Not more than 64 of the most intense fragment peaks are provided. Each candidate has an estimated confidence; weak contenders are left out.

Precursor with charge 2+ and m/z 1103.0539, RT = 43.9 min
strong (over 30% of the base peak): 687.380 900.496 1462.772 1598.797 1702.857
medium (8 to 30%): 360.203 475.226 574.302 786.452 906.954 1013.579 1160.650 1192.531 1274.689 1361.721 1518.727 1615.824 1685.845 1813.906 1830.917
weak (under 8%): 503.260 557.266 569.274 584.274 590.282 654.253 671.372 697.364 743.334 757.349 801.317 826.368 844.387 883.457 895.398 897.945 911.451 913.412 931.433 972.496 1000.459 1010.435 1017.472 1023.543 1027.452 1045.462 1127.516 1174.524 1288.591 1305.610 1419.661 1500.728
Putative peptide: SSSLQSH(ox)TSNFLNVLVDANR - 0.90
Precursor error: +5.0 ppm
Share of listed intensity explained: 94%
Bond coverage: 15 of 19
From protein: ATP synthase subunit delta, chloroplastic (ATPD, Q9SSS9)
Residues: 112-131
Protein's organism: Arabidopsis thaliana
Measured neutral mass: 2204.093 Da
Residues the ladder does not order: A18-R20
Ion assignments: 360.203 y3; 475.226 y4; 557.266 y5-NH3; 574.302 y5; 590.282 b6; 687.380 y6; 743.334 b7; 786.452 y7; 826.368 b8-H2O; 844.387 b8; 883.457 y8-NH3; 900.496 y8; 906.954 y16-H2O++; 913.412 b9-H2O; 972.496 y17++; 1013.579 y9; 1027.452 b10-H2O; 1045.462 b10; 1160.650 y10; 1174.524 b11-H2O; 1192.531 b11; 1274.689 y11; 1288.591 b12-NH3; 1305.610 b12; 1361.721 y12; 1419.661 b13; 1462.772 y13; 1500.728 b14-H2O; 1518.727 b14; 1598.797 y14-NH3; 1615.824 y14; 1685.845 y15-NH3; 1702.857 y15; 1813.906 y16-NH3; 1830.917 y16

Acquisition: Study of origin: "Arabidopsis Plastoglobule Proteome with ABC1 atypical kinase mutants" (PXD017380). Organism(s): Arabidopsis thaliana. The sample: strain: Col-0; time: 2.5 weeks growth; medium: soil, 16 hour photoperiod. The proteins were cleaved with trypsin. The measurements were made on Q Exactive.